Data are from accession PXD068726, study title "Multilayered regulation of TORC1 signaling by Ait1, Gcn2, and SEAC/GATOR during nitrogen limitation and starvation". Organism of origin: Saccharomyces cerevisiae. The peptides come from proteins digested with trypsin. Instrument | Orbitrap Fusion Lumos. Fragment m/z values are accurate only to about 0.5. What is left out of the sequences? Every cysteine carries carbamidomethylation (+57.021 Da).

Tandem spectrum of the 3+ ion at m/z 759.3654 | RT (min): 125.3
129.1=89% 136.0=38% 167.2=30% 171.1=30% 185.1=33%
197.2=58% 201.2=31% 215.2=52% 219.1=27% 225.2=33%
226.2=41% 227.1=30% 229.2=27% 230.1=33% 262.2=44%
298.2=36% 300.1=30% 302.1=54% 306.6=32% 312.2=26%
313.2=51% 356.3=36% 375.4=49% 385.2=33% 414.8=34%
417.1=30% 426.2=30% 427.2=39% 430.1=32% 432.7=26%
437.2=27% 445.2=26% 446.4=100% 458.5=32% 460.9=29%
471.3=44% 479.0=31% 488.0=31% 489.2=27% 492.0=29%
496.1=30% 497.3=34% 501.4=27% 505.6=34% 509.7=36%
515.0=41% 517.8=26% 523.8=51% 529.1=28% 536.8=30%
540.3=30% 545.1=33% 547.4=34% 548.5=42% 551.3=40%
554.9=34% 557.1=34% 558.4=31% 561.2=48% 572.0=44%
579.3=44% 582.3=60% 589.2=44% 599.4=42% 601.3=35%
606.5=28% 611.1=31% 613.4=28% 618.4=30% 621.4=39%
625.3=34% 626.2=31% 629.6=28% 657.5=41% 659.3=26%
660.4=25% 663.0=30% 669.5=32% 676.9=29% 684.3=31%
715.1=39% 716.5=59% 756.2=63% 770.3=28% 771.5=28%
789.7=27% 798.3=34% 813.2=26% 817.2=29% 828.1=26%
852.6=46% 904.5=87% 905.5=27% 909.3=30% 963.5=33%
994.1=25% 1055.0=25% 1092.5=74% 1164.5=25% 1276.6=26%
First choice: EIDPSQTTQLAGMDVEDALDK (near certain)
PTMs: none; Precursor error: +9.6 ppm; Share of listed intensity explained: 20%; Cleavages seen: 9 of 20; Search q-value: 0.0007; Protein match: Fatty acid synthase subunit alpha (FAS2, P19097); Location: 587-607; Protein's organism: Saccharomyces cerevisiae; Precursor neutral mass: 2275.074 Da
Peaks accounted for: 129.1: y1-H2O, 215.2: a2, 262.2: y2, 375.4: y3, 437.2: b4-H2O, 446.4: y4, 561.2: y5, 582.3: y11++, 621.4: b12++, 771.5: b7 or y7-H2O, 904.5: y8, 905.5: y8 M+1, 1092.5: y10, 1276.6: y12